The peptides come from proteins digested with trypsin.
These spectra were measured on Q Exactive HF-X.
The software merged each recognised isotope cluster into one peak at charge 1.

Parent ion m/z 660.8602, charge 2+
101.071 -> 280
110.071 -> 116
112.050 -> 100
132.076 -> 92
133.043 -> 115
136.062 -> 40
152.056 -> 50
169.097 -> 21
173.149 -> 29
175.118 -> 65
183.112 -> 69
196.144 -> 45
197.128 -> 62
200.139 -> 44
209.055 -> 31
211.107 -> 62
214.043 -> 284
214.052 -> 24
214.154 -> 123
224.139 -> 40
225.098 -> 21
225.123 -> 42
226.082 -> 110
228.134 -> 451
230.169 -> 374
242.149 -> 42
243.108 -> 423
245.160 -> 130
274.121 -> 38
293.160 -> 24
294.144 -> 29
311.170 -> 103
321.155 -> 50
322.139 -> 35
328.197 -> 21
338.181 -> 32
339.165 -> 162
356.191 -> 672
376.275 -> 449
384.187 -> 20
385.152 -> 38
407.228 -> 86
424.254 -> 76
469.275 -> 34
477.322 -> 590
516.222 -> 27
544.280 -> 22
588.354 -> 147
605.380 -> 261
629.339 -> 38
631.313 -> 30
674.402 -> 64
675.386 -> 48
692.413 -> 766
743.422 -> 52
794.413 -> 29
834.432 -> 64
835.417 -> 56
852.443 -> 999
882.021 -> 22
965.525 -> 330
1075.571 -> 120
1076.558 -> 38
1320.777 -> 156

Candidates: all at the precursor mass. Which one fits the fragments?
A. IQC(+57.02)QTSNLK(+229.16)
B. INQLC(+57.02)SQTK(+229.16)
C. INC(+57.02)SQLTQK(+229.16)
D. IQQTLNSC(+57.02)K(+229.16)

Answer: B (INQLC(+57.02)SQTK(+229.16)).

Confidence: 99%
Explained peaks:
  101.071 imm. Q
  133.043 imm. C(cam)
  200.139 a2
  211.107 b2-17
  214.154 int. QL-28
  228.134 b2
  230.169 tag ion
  242.149 int. QL
  243.108 int. NQ
  274.121 int. LC(+57.02)
  328.197 a3
  338.181 b3-18
  339.165 b3-17
  356.191 b3
  376.275 y1
  469.275 b4
  477.322 y2
  516.222 int. NQLC(+57.02)
  588.354 y3-17
  605.380 y3
  674.402 y4-18
  675.386 y4-17
  692.413 y4
  834.432 y5-18
  835.417 y5-17
  852.443 y5
  965.525 y6
  1075.571 y7-18
  1076.558 y7-17